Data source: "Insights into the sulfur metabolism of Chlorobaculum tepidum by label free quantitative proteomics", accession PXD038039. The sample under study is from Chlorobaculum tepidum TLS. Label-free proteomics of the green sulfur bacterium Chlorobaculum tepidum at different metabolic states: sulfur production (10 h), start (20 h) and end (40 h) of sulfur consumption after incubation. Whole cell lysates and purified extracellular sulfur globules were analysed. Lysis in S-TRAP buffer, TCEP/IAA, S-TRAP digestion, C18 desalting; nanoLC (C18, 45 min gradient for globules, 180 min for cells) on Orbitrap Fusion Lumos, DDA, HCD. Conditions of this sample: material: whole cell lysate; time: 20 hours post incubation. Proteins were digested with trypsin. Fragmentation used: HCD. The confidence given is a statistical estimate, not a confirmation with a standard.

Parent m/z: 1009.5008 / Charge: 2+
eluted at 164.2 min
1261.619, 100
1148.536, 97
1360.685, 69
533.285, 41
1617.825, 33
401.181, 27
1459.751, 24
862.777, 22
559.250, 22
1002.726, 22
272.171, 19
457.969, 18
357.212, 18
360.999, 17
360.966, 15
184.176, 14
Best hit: WDVSAVVIGQVTDDNMLR (good)
Mods: none; Calculated mass: 2016.9939 Da; Precursor error: -3.4 ppm; Bonds covered: 6 of 17; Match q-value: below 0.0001; Protein: Phosphoribosylformylglycinamidine synthase subunit PurL (purL, Q8KD17); Location: 341-358; Species: Chlorobaculum tepidum
Peaks accounted for: 1261.619 [y11] | 1148.536 [y10] | 1360.685 [y12] | 533.285 [y4] | 1617.825 [y15] | 401.181 [b3] | 1459.751 [y13] | 559.250 [b5] | 357.212 [int VSAV]